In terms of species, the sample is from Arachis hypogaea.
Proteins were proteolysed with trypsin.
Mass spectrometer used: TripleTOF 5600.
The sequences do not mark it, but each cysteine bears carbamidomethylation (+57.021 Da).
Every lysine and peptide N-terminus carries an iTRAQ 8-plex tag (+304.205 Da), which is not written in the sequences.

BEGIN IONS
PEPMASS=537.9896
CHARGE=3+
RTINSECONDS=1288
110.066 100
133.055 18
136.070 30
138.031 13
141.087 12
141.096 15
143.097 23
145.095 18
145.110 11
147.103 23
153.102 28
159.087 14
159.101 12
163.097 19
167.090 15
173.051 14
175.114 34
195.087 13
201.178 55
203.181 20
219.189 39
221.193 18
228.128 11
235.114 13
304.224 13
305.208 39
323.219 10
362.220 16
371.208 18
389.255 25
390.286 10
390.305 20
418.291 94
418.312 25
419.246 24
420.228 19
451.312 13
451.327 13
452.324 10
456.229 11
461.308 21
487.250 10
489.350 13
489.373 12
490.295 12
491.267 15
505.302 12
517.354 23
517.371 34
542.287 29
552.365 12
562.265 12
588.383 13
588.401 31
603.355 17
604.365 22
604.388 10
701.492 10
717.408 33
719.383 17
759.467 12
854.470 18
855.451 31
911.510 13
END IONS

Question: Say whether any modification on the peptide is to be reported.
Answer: None.

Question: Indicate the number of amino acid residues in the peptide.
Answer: The peptide has 12 residues.

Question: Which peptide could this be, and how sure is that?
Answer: LVAIGHNVDTLR
Confidence: almost certain

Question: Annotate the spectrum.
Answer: y3 (389.255), a1 (390.305), b1 (418.291), y4-NH3 (487.250), a2 (489.373), b7(2+) (505.302), b2 (517.371), b3 (588.401), y5 (603.355), b4 (701.492), y6 (717.408), y7 (854.470)

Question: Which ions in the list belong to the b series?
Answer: b1, b2, b3, b4 and b7.